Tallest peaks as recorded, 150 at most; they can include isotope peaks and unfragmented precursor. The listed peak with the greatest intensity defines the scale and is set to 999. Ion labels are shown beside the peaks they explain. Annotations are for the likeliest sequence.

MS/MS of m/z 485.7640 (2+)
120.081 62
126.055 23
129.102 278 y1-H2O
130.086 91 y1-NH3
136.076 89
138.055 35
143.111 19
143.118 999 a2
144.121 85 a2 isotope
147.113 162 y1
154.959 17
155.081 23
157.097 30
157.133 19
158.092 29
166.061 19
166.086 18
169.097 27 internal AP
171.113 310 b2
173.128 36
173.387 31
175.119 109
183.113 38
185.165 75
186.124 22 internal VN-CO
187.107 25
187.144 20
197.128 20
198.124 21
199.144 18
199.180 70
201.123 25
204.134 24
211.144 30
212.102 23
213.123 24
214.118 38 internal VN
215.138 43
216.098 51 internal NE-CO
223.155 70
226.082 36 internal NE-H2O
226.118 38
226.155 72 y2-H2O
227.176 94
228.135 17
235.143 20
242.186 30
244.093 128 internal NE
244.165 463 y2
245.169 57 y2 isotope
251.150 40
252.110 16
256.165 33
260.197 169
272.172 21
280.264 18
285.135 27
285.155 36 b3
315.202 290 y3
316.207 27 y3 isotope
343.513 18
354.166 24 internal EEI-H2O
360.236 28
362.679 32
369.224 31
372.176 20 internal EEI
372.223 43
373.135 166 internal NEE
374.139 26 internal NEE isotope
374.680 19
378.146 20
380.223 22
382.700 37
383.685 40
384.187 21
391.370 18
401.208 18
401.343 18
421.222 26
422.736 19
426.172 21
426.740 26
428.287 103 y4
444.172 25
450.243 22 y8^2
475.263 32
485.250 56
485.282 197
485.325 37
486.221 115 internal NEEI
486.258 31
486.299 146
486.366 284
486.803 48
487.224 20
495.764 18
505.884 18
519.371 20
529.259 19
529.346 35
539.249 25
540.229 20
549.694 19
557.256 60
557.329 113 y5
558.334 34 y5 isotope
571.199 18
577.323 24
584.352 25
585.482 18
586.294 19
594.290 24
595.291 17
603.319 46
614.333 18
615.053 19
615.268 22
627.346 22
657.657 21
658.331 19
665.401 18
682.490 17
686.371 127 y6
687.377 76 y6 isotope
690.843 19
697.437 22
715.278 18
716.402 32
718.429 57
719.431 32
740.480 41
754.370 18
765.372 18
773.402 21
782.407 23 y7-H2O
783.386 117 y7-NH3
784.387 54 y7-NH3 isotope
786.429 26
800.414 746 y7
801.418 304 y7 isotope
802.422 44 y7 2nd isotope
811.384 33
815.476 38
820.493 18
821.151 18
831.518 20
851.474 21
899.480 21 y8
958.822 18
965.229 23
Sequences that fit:
- AVNEEIAPK [high]
PTMs: none
Calculated mass: 969.5131 Da
Matched intensity: 57%

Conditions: The sample: organism: human gut microbiota; material: fecal microbes (stool). Proteins were subjected to digestion with trypsin. These are HCD spectra acquired on Orbitrap Fusion.